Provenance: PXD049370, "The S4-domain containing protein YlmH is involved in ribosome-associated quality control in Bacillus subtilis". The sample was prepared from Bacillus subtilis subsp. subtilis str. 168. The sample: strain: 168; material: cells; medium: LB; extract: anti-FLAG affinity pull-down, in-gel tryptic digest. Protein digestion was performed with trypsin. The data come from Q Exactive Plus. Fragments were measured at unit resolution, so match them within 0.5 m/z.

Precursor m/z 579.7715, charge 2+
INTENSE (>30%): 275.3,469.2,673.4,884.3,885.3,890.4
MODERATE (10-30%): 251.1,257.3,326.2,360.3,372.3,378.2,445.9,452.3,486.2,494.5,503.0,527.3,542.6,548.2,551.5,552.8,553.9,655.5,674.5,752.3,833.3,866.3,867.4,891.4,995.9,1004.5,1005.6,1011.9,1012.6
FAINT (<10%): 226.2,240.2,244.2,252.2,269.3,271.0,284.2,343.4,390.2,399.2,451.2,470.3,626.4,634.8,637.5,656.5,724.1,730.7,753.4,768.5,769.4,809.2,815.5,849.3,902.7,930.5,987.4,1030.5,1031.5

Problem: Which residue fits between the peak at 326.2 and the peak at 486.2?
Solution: The distance between the peaks is 160.0, which fits the residue mass of cysteine (C) with carbamidomethylation, 160.0.

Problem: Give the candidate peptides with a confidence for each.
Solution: GPNGC[Carbamidomethyl]PWDKK
Match confidence: firm
Other possibilities: nothing close

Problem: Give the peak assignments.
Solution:
251.1  b3-H2O+
257.3  y2-H2O+
269.3  b3+
275.3  y2+
326.2  b4+
372.3  y3-H2O+
390.2  y3+
445.9  y7++
469.2  b5-NH3+
470.3  b5-NH3+ isotope
486.2  b5+
503.0  y8++
551.5  y9++
673.4  y5+
674.5  y5+ isotope
752.3  b7-NH3+
753.4  b7-NH3+ isotope
833.3  y6+
866.3  b8-H2O+
867.4  b8-NH3+
884.3  b8+
885.3  b8+ isotope
890.4  y7+
891.4  y7+ isotope
1004.5  y8+
1012.6  b9+

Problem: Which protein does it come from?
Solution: Uncharacterized protein YabN (yabN, P37556), residues 245 to 254.

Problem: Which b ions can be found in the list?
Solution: b3, b4, b5, b8 and b9.

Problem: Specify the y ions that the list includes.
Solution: y2, y3, y5, y6, y7, y8 and y9.

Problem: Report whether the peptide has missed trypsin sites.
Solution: The count is 1, after K9.